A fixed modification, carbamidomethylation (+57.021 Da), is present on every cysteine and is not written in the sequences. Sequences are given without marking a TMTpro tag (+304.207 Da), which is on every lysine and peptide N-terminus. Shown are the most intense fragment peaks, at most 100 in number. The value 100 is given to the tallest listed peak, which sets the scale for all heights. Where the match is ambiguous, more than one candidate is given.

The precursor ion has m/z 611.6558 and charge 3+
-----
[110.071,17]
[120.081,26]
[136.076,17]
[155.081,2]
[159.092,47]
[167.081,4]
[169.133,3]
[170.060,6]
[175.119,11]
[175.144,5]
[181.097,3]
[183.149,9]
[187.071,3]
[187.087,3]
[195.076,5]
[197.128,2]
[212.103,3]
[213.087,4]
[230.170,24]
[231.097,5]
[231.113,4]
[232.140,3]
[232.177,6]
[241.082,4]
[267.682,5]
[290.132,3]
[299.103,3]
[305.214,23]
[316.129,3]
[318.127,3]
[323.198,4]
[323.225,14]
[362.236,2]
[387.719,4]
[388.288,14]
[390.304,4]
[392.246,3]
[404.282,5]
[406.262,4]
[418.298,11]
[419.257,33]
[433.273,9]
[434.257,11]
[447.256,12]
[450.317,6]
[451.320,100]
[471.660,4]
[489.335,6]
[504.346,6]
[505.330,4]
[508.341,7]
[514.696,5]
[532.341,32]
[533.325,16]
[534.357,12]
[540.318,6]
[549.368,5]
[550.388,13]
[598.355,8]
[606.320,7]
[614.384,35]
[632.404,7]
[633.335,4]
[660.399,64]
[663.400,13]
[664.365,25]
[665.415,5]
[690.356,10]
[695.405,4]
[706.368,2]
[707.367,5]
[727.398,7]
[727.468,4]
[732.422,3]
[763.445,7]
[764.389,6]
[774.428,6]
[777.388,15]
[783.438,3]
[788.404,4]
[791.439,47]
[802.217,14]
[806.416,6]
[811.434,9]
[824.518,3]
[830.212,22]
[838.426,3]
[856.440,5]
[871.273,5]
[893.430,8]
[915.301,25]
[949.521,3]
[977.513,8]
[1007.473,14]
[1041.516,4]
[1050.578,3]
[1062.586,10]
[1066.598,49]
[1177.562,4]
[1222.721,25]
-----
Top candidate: NLQMWEEM[+15.9949]K, 99%
Chemical formula: C68[13C]14H131N15[15N]4O23S2
Theoretical neutral mass: 1831.9458 Da
Precursor mass error: -0.1 ppm
Intensity explained: 38%
Backbone bonds with an ion: 8 of 8
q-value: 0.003
Protein's organism: Mus musculus
Observed mass: 1831.946 Da
Explained peaks: [(451.320, "y1+"), (598.355, "y2+"), (727.398, "y3+"), (856.440, "y4+"), (419.257, "b1+"), (532.341, "b2+"), (660.399, "b3+"), (791.439, "b4+"), (977.513, "b5+"), (534.357, "y2-CH4SO+"), (663.400, "y3-CH4SO+"), (838.426, "y4-H2O+"), (504.346, "a2+"), (632.404, "a3+"), (763.445, "a4+"), (949.521, "a5+"), (159.092, "Imm-W"), (305.214, "whole tag")]
Likely co-fragmented peptide: WDTGENPIYK (3+), giving b2+ 606.320, y2+ 614.384, b3+ 707.367, y3+ 727.468, b4+ 764.389, y4+ 824.518, b5+ 893.430, b6+ 1007.473

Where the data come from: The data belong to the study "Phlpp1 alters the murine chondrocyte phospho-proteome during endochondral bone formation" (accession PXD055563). The biological material was derived from Mus musculus. The sample: material: chondrocytes; extract: total protein (unenriched); fraction: 06. Protease used: trypsin. Instrument of acquisition: Orbitrap Fusion Lumos.